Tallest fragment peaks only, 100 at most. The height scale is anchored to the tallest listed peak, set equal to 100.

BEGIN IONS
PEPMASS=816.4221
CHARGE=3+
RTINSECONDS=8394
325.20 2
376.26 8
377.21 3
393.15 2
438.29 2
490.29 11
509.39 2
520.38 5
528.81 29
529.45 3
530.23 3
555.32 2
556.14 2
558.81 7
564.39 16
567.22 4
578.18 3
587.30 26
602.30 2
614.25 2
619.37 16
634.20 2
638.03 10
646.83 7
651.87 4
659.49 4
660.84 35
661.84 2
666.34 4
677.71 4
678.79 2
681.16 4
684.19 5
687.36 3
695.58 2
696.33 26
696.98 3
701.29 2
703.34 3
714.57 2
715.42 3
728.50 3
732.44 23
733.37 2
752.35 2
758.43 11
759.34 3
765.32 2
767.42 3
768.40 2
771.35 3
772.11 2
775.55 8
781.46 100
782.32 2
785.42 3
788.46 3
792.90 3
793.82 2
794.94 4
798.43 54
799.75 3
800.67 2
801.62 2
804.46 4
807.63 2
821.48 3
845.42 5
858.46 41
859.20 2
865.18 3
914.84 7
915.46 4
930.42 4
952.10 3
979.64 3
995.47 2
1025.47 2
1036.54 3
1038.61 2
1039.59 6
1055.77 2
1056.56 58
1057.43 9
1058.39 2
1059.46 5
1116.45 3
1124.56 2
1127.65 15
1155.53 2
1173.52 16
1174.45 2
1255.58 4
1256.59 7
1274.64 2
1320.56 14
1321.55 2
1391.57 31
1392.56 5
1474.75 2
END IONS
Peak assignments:
- y1, 376.26
- y2, 490.29
- y3, 619.37
- y4, 732.44
- y7, 1056.56
- y7^2, 528.81
- y8, 1127.65
- y8^2, 564.39
- y9^2, 638.03
- y10^2, 666.34
- y16^2, 952.10
- b5, 758.43
- b7, 930.42
- b8, 1059.46
- b9, 1116.45
- b9^2, 558.81
- b10, 1173.52
- b10^2, 587.30
- b11, 1320.56
- b11^2, 660.84
- b12, 1391.57
- b12^2, 696.33
- b15^2, 858.46
- b18^2, 1036.54
- y3-NH3, 602.30
- y4-NH3, 715.42
- y7-H2O, 1038.61
- y7-NH3, 1039.59
- b6-NH3, 798.43
- b10-H2O, 1155.53
- y1+i, 377.21
- y4+i, 733.37
- y7+i, 1057.43
- b10+i, 1174.45
- b11+i, 1321.55
- b12+i, 1392.56
Plausible peptides: {"[TMT6plex]-DAT[Formyl]NVGDEGGFAPNILENK[TMT6plex]": "85%"}
Mods: a TMT 6/10/11-plex tag on the N-terminus, formylation on T3 and a TMT 6/10/11-plex tag on K19; Matched intensity: 64%; Bonds covered: 12 of 18; Protein: Alpha-enolase (ENO1, P06733); Location: 203-221; Neutral mass: 2446.244 Da

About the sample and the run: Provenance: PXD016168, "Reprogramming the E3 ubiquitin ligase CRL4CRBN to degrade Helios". Species sampled: Homo sapiens. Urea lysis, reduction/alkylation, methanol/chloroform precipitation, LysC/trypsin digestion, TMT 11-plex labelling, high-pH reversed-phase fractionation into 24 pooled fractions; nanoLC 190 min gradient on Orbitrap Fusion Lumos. Conditions of this sample: run type: fraction series; strain: Jurkat; material: cells; health: T-cell acute lymphoblastic leukemia cell line; time: 4 hours; tmt channels: vehicle (DMSO) x3, ALV1 1 µM, ALV2 1 µM; fraction: 5. The proteins had been digested by trypsin. Tandem mass spectra were obtained on Orbitrap Fusion Lumos by means of CID fragmentation. Fragments were measured at unit resolution, so match them within 0.5 m/z.